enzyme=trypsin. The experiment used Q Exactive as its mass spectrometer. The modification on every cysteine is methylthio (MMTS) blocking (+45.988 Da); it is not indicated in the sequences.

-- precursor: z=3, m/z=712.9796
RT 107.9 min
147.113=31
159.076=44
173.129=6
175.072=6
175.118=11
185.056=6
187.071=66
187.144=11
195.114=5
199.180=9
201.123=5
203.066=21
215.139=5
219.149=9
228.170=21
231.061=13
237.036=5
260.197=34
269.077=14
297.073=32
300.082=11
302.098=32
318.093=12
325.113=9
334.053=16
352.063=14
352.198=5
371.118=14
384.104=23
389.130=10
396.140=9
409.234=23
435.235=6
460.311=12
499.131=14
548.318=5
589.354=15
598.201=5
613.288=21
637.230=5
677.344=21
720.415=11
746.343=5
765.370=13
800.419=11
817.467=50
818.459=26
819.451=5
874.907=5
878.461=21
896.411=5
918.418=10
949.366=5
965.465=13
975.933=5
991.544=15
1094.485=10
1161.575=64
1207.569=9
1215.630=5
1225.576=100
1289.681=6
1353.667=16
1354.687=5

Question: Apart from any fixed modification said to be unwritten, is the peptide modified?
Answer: Yes, the peptide bears oxidation on M11.

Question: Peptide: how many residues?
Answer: The peptide has 18 residues.

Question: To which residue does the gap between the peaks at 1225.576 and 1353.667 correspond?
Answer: The peaks are 128.091 apart, matching lysine (K) with residue mass 128.095.

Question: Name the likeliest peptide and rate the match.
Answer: ADDSCFVKPYM(+15.99)NDETVIK - 0.99

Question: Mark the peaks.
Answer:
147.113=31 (y1)
159.076=44 (a2)
173.129=6 (TV-CO internal)
175.072=6 (DS-CO internal)
175.118=11 (unassigned)
185.056=6 (DS-H2O internal)
187.071=66 (b2)
187.144=11 (unassigned)
195.114=5 (unassigned)
199.180=9 (unassigned)
201.123=5 (TV internal)
203.066=21 (DS internal)
215.139=5 (unassigned)
219.149=9 (unassigned)
228.170=21 (VK internal)
231.061=13 (DD internal)
237.036=5 (SC internal)
260.197=34 (y2)
269.077=14 (CF-CO internal)
297.073=32 (CF internal)
300.082=11 (DDS-H2O internal)
302.098=32 (b3)
318.093=12 (DDS internal)
325.113=9 (unassigned)
334.053=16 (DSC-H2O internal)
352.063=14 (DSC internal)
352.198=5 (unassigned)
371.118=14 (b4-H2O)
384.104=23 (SCF internal)
389.130=10 (b4)
396.140=9 (CFV internal)
409.234=23 (unassigned)
435.235=6 (unassigned)
460.311=12 (y4)
499.131=14 (DSCF internal)
548.318=5 (unassigned)
589.354=15 (y5)
598.201=5 (unassigned)
613.288=21 (y10²⁺)
637.230=5 (PYM(+15.99)ND internal)
677.344=21 (y11²⁺)
720.415=11 (unassigned)
746.343=5 (unassigned)
765.370=13 (unassigned)
800.419=11 (unassigned)
817.467=50 (unassigned)
818.459=26 (unassigned)
819.451=5 (unassigned)
874.907=5 (y14²⁺)
878.461=21 (unassigned)
896.411=5 (unassigned)
918.418=10 (y15²⁺)
949.366=5 (unassigned)
965.465=13 (y8)
975.933=5 (y16²⁺)
991.544=15 (unassigned)
1094.485=10 (unassigned)
1161.575=64 (y10-CH4SO)
1207.569=9 (y10-H2O)
1215.630=5 (unassigned)
1225.576=100 (y10)
1289.681=6 (y11-CH4SO)
1353.667=16 (y11)
1354.687=5 (unassigned)

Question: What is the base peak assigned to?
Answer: You are looking at y10 at m/z 1225.576, which corresponds to the last 10 residues (PYMNDETVIK), charge 1+.